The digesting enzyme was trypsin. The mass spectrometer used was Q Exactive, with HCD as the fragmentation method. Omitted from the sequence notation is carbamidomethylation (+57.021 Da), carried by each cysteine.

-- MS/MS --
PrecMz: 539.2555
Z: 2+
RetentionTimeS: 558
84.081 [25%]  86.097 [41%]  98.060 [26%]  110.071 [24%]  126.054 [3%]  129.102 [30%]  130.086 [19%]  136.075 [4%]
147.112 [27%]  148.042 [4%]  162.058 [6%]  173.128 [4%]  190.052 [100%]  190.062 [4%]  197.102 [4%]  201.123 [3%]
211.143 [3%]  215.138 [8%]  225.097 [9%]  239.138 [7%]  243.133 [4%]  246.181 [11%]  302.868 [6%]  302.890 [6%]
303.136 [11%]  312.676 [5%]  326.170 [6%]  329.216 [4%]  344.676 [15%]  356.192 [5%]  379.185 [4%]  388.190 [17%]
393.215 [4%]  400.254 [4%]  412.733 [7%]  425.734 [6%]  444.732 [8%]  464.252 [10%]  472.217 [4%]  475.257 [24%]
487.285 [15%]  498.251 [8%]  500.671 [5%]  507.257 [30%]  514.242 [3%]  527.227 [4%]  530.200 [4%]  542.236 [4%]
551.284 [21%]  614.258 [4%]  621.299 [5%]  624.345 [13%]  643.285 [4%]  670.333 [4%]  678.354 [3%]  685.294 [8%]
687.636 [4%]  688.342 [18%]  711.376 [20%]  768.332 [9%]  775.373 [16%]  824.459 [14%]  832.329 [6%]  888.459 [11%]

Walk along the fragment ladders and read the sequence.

The precursor has m/z 539.2555 and charge 2+, which gives a neutral mass of 1076.496 Da.

Start at 19.018 (water plus a proton) and follow the y series from the C-terminus:
y1 147.112: +128.094 = K
y2 246.181: +99.069 = V
y3 393.215: +147.034 = M(+15.99)
y4 464.252: +71.037 = A
y5 551.284: +87.032 = S
y6 688.342: +137.058 = H
y7 775.373: +87.031 = S
y8 888.459: +113.086 = L/I
Spacing between the final y ion and MH+: 189.04 = M(+15.99) with the terminal +42.01

b ladder from the N-terminus, baseline proton = 1.007:
b1 190.052: +189.045 = M(+15.99) with the terminal +42.01
b2 303.136: +113.084 = L/I
b4 527.227: +224.091 = a gap (could be H + S, in either order)
b5 614.258: +87.031 = S
b6 685.294: +71.036 = A
b7 832.329: +147.035 = M(+15.99)
From: last b ion; to: whole peptide (MH+ - H2O); difference: 227.16 = a gap (could be K + V, in either order)

Peptide match [+42.0106]-M[+15.9949]LSHSAM[+15.9949]VK; calc. mass 1076.499 Da. Telling L from I takes more than these masses.

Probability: 0.99
Peaks accounted for:
84.081: imm K-NH3
86.097: imm L/I
110.071: imm H
129.102: y1-H2O
130.086: y1-NH3
147.112: y1
162.058: a1
173.128: internal LS-CO
190.052: b1
197.102: internal SH-CO
201.123: internal LS
225.097: internal SH
239.138: b2-CH4SO
246.181: y2
303.136: b2
312.676: y6-CH4SO(2+)
326.170: b3-CH4SO
329.216: y3-CH4SO
344.676: y6(2+)
356.192: y7-CH4SO(2+)
379.185: y7-H2O(2+)
388.190: y7(2+)
393.215: y3
400.254: y4-CH4SO
412.733: y8-CH4SO(2+)
444.732: y8(2+)
464.252: y4
487.285: y5-CH4SO
507.257: prec-CH4SO(2+)
527.227: b4
551.284: y5
614.258: b5
621.299: b6-CH4SO
624.345: y6-CH4SO
670.333: y6-H2O
685.294: b6
688.342: y6
711.376: y7-CH4SO
768.332: b7-CH4SO
775.373: y7
824.459: y8-CH4SO
832.329: b7
888.459: y8